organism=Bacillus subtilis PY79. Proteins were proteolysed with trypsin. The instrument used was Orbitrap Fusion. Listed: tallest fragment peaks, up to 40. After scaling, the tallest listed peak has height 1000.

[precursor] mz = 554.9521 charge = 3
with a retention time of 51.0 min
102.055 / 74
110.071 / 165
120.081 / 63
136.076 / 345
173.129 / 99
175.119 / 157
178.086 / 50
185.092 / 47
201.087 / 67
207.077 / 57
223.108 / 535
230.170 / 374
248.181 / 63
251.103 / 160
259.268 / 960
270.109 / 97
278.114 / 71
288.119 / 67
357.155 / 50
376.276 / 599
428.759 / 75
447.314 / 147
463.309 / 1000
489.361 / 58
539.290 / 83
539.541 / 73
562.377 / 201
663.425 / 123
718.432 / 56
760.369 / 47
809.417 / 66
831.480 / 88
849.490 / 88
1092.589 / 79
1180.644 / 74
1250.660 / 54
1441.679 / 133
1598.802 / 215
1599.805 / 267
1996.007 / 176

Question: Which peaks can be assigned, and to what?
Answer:
376.276 y1
463.309 y2
562.377 y3
663.425 y4
849.490 y6
251.103 b2
831.480 y6-H2O
223.108 a2
201.087 AE internal
270.109 AES-H2O internal
288.119 AES internal
102.055 immonium E
136.076 immonium Y
230.170 whole tag

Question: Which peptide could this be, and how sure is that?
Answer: SYAESYLGETVSK(+229.16) (prob. 0.99)

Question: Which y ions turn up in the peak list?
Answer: y1, y2, y3, y4 and y6.

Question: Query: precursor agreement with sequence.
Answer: Taking 554.9523 as the calculated m/z, the error equals -0.4 ppm.

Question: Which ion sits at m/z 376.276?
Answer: m/z 376.276 is labelled y1, which refers to the last residue (K), charge 1+.

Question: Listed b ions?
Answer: b2.